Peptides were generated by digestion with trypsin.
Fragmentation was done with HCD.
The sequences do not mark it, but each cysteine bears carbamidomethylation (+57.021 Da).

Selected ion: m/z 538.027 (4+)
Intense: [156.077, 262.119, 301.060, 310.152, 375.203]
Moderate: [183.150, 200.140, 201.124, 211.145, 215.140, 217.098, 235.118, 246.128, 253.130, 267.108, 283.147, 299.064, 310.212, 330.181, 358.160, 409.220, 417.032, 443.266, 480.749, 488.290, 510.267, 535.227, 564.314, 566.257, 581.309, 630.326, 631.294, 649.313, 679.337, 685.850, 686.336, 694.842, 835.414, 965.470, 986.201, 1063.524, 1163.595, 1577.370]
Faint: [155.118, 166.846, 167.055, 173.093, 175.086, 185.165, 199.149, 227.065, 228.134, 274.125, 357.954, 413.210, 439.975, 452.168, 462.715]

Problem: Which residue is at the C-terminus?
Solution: Histidine, symbol H.

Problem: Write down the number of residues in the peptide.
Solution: 19 residues long.

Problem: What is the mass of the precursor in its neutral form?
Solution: Subtract 1.00728 from the m/z and multiply the result by 4: 2148.079 Da.

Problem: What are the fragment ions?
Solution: y1 +H at 156.077, y2 +P at 253.130, y3 +G at 310.152, y4 +V at 409.220, y5 +T at 510.267, y6 +A at 581.309, y9++ +HEI at 480.749, y12++ +DLA at 630.326, y13++ +E at 694.842, b2 +FN at 262.119, b3 +I at 375.203, b4 +I at 488.290, y2-H2O at 235.118, b5-NH3 at 631.294, int(AT) at 173.093, int(NI-CO) at 200.140, int(TV) at 201.124, int(NI) at 228.134, int(IC-CO) at 246.128, int(HE) at 267.108, int(IC) at 274.125, int(LED) at 358.160

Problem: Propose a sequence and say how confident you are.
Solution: FNIICLEDLAHEIATVGPH [99%]

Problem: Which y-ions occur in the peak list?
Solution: y1, y2, y3, y4, y5, y6, y9, y12 and y13.

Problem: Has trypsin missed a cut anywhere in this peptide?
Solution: It has none.